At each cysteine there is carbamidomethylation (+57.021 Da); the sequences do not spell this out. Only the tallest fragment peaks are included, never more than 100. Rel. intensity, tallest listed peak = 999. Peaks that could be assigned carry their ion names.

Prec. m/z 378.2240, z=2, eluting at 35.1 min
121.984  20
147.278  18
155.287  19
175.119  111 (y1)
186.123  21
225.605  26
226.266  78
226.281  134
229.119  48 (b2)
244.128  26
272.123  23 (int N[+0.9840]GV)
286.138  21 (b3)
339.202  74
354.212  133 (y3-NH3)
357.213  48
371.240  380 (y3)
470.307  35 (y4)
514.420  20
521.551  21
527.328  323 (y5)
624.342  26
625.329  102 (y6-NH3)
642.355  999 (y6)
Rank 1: LN[+0.9840]GVPVR
Probability correct: 99%
Mods: deamidation on N2
Theoretical neutral mass: 754.4337 Da
Precursor error: -0.4 ppm
Share of listed intensity explained: 80%
Bond coverage: 5 of 6
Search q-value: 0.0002
Source protein: Uncharacterized protein (CHLRE_01g011000v5, A8HP90)
Position in protein: 118-124
Observed mass: 754.433 Da
Order taken from the database: P5-V6

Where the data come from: The study's record names Synechocystis sp. PCC 6803 and Chlamydomonas reinhardtii. The study identifies interaction partners of the chloroplast protein VIA1 and the thylakoid remodelling factor VIPP1, using FLAG and anti-VIPP1 co-immunoprecipitation with mass spectrometry in Chlamydomonas reinhardtii under standard and high light, in wild type and via1 backgrounds, with bead-only or untagged controls. A FLAG IP of a tagged VIA1 ortholog in Synechocystis sp. PCC 6803 tests conservation. Digitonin lysis, anti-VIPP1 (Protein A Dynabeads) or anti-FLAG M2 immunoprecipitation, SDS-PAGE, in-gel reduction, alkylation and trypsin digestion; nano-LC C18 with Orbitrap Exploris 480 FAIMS DDA or Orbitrap Astral DIA. Experimental condition: extract: co-immunoprecipitation eluate, in-gel trypsin digest. Protease: trypsin. Fragment ions were generated by HCD.